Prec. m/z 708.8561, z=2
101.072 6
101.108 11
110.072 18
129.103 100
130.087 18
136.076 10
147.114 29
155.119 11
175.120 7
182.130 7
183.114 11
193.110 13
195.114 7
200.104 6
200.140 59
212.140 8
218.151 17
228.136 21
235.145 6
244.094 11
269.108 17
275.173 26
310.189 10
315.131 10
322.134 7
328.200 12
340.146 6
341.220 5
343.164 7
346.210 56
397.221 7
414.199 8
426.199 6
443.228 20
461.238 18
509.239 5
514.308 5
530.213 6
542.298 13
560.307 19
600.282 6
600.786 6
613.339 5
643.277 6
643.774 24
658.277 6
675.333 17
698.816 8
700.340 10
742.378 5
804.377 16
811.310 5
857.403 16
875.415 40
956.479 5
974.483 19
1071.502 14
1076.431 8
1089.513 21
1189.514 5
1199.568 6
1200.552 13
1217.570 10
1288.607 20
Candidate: KAQDVAEDVDAGAK, 99%
Calculated monoisotopic mass: 1415.6892 Da
Mass error: +5.9 ppm
Explained intensity: 76%
Backbone bonds with an ion: 13 of 13
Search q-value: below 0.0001
Source protein: Asr2p (ASR2, A0A1D8PTU7)
Protein's organism: Candida albicans
Identified fragments: 147.114 [y1], 218.151 [y2], 275.173 [y3], 346.210 [y4], 461.238 [y5], 560.307 [y6], 675.333 [y7], 804.377 [y8], 875.415 [y9], 974.483 [y10], 1089.513 [y11], 1217.570 [y12], 1288.607 [y13], 200.140 [b2], 328.200 [b3], 443.228 [b4], 542.298 [b5], 613.339 [b6], 742.378 [b7], 857.403 [b8], 956.479 [b9], 1071.502 [b10], 1199.568 [b12], 600.282 [b12 2+], 129.103 [y1-H2O], 130.087 [y1-NH3], 1200.552 [y12-NH3], 182.130 [b2-H2O], 183.114 [b2-NH3], 310.189 [b3-H2O], 426.199 [b4-NH3], 101.108 [a1], 700.340 [prec-NH3 2+], 200.104 [internal AQ], 244.094 [internal QD], 315.131 [internal AQD], 343.164 [internal QDV], 414.199 [internal AQDV], 101.072 [Imm-Q], 600.786 [b12 2+ M+1]

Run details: Taxonomy: Candida albicans. Recorded for this sample: material: isolated mitochondria; extract: FASP trypsin digest. The proteins were cleaved with trypsin. The measurements used LTQ Orbitrap Elite as the mass spectrometer and HCD for fragmentation.